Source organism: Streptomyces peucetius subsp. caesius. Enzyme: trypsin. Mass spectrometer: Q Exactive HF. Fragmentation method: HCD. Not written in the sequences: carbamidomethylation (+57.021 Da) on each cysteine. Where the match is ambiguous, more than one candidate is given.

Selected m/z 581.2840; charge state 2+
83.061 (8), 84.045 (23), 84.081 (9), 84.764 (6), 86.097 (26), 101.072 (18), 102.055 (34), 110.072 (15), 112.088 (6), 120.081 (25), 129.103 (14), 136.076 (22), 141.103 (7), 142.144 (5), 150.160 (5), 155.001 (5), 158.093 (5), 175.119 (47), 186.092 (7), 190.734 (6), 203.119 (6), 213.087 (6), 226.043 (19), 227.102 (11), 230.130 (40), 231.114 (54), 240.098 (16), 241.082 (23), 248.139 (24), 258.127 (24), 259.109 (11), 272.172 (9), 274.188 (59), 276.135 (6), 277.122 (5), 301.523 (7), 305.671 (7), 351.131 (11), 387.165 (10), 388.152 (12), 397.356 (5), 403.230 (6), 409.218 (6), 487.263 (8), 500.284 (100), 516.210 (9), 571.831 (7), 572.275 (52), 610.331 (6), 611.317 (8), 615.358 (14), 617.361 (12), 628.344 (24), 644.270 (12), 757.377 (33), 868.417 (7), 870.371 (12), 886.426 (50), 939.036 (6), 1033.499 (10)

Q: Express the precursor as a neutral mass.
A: 1160.553 Da, found by subtracting 1.00728 from the m/z and multiplying the difference by 2.

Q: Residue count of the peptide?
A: A total of 9 residues.

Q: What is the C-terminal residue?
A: R, arginine.

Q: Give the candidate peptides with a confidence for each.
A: QFEEQPEVR
Estimated probability: 99%
Other contenders: none

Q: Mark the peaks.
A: {"E-H2O immonium": 84.045, "a(1)": 101.072, "E immonium": 102.055, "R-NH3 immonium": 112.088, "F immonium": 120.081, "y(1)-NH3": 158.093, "y(1)": 175.119, "int PE": 227.102, "a(2)": 248.139, "b(2)-H2O": 258.127, "b(2)-NH3": 259.109, "y(2)": 274.188, "b(2)": 276.135, "y(5)-H2O^2": 305.671, "b(3)-H2O": 387.165, "b(3)-NH3": 388.152, "y(3)": 403.230, "y(4)": 500.284, "b(4)-H2O": 516.210, "p-H2O^2": 572.275, "y(5)-H2O": 610.331, "y(5)-NH3": 611.317, "y(5)": 628.344, "b(5)-H2O": 644.270, "y(6)": 757.377, "y(7)-H2O": 868.417, "b(7)-H2O": 870.371, "y(7)": 886.426, "y(8)": 1033.499}

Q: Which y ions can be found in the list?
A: y1, y2, y3, y4, y5, y6, y7 and y8.

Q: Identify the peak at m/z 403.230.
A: m/z 403.230 is due to y(3), that is, the last 3 residues (EVR), charge 1+.